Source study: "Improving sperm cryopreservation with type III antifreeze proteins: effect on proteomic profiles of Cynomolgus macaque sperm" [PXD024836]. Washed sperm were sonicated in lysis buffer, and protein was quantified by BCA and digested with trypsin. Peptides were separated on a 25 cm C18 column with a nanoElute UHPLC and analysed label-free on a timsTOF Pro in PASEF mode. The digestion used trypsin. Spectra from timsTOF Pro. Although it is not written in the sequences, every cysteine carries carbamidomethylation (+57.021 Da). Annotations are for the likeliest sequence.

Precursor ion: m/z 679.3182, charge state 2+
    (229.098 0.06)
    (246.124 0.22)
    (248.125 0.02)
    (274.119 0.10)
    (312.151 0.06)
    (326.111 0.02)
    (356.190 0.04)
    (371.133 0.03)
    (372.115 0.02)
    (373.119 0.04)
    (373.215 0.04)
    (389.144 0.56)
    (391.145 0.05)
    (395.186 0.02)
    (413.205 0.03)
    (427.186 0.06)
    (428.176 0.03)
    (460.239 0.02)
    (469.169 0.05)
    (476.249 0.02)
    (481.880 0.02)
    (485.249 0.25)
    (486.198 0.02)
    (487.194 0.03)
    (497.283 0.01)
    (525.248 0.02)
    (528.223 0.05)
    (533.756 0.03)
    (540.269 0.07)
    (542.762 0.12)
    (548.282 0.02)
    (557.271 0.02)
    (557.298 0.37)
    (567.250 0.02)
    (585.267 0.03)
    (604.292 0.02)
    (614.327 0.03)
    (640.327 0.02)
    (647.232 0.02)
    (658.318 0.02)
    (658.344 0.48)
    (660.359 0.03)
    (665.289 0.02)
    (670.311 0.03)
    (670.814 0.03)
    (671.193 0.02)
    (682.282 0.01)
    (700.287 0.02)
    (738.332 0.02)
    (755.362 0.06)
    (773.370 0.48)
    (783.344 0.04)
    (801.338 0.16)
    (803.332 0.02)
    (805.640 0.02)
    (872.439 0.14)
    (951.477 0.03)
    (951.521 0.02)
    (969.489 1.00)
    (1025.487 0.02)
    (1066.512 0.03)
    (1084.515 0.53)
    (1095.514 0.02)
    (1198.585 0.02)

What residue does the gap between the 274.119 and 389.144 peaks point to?
The separation is 115.025, consistent with aspartate (D) at residue mass 115.027.

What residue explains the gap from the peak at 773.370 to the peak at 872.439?
The distance between the peaks is 99.069, which fits the residue mass of valine (V), 99.068.

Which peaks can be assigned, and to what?
y3 at 373.215, y5 at 557.298, y6 at 658.344, y7 at 773.370, y8 at 872.439, y9 at 969.489, y9^2+ at 485.249, y10 at 1084.515, y10^2+ at 542.762, b2 at 274.119, b3 at 389.144, b4 at 486.198, b5 at 585.267, b6 at 700.287, b7 at 801.338, y3-NH3 at 356.190, y5-NH3 at 540.269, y7-H2O at 755.362, y9-H2O at 951.477, y10-H2O at 1066.512, y10-H2O^2+ at 533.756, b3-H2O at 371.133, b5-H2O at 567.250, b6-H2O at 682.282, a2 at 246.124, a5 at 557.271, prec-H2O^2+ at 670.311, int(DPV) at 312.151, prec-H2O^2+ M+1 at 670.814

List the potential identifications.
* CLDPVDTPSPTR: 99%

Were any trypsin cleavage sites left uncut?
The peptide contains none.

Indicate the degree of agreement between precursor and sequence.
Compared with the calculated m/z (679.3245), the error amounts to -9.2 ppm.

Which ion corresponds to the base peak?
That's y9 at m/z 969.489, in other words the last 9 residues (PVDTPSPTR), charge 1+.